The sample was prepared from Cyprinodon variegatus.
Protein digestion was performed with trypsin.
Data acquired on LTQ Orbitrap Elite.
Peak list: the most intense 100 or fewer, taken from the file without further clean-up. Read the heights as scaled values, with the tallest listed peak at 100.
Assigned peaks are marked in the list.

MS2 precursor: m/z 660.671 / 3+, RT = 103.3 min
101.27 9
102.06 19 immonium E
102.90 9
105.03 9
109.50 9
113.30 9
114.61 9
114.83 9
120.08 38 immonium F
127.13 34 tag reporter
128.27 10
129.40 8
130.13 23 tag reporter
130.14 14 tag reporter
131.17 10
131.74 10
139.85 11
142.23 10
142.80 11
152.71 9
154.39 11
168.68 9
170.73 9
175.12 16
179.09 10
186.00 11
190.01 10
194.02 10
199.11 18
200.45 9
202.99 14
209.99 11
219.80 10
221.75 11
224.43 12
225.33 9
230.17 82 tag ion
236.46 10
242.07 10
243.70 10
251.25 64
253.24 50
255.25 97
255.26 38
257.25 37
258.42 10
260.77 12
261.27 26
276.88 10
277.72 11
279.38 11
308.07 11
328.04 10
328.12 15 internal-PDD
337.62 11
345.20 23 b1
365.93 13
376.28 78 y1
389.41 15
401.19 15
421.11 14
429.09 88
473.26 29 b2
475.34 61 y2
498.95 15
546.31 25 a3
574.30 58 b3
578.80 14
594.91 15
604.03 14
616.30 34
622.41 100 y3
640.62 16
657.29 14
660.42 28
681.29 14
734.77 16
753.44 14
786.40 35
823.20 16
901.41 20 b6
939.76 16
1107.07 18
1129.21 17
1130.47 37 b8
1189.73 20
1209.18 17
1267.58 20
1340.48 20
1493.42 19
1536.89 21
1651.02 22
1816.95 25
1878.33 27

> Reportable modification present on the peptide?
Yes. Reportable: a TMT 6/10/11-plex tag on the N-terminus and a TMT 6/10/11-plex tag on K13.

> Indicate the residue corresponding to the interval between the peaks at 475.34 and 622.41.
Between the peaks lies a gap of 147.07, matching phenylalanine (F), for which the residue mass is 147.07.

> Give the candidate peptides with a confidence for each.
[+229.1629]-DQTPDDNDEVFVK[+229.1629]
Chance of being right: 99%
Close rivals: none

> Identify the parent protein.
Insulin-like growth factor 2 mRNA binding protein 2a (A0A3Q2DR12), residues 558 to 570 (shared; other genes: 1).